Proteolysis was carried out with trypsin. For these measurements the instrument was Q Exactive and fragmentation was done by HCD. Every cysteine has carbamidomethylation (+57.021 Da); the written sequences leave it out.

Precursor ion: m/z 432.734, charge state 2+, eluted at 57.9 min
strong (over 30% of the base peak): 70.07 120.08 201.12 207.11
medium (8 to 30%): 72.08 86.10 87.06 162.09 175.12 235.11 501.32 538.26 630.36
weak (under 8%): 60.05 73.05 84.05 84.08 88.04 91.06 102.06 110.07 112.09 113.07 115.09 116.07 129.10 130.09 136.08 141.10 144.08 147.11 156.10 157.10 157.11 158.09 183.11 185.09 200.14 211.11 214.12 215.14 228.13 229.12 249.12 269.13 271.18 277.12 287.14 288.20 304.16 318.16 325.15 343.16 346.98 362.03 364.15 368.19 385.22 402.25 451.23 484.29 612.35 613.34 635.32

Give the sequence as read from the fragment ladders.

A precursor at m/z 432.734 with charge 2+ means a neutral mass of 863.453 Da.

Beginning at water plus a proton (19.018), read the y ions from the C-terminus:
y1 175.12: +156.10 = R
y2 288.20: +113.08 = L/I
y3 402.25: +114.05 = N
y4 501.32: +99.07 = V
y5 630.36: +129.04 = E
The whole peptide (MH+) lies 234.10 above the last y ion, matching a gap (could be A + Y, or F + S, or H + P, in either order)

b series from the N-terminal end, starting value H+ (1.007):
b2 235.11: +234.10 = a gap (could be A + Y, or F + S, or H + P, in either order)
b3 364.15: +129.04 = E

The steps fix [234.10]EVNLR, where a mass stands for residues that they leave open. L stands for leucine or isoleucine, which have the same mass.

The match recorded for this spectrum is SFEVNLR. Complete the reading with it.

Gap 234.10 -> SF (234.100)
The whole peptide comes to 863.450 Da, against 863.453 measured.

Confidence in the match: secure, 99%
Peak assignments: y_1 at 175.12, y_2 at 288.20, y_3 at 402.25, y_4 at 501.32, y_5 at 630.36, b_2 at 235.11, b_3 at 364.15, y_1-H2O at 157.11, y_1-NH3 at 158.09, y_2-NH3 at 271.18, y_3-NH3 at 385.22, y_4-NH3 at 484.29, y_5-H2O at 612.35, y_5-NH3 at 613.34, a_1 at 60.05, a_2 at 207.11, internal NL-CO at 200.14, internal EV-CO at 201.12, internal EV-H2O at 211.11, internal VN at 214.12, internal NL at 228.13, internal EV at 229.12, internal FE-CO at 249.12, internal FE at 277.12, internal EVN-H2O at 325.15, internal EVN at 343.16, immonium V at 72.08, immonium E-H2O at 84.05, immonium L/I at 86.10, immonium N at 87.06, immonium E at 102.06, immonium R-NH3 at 112.09, immonium F at 120.08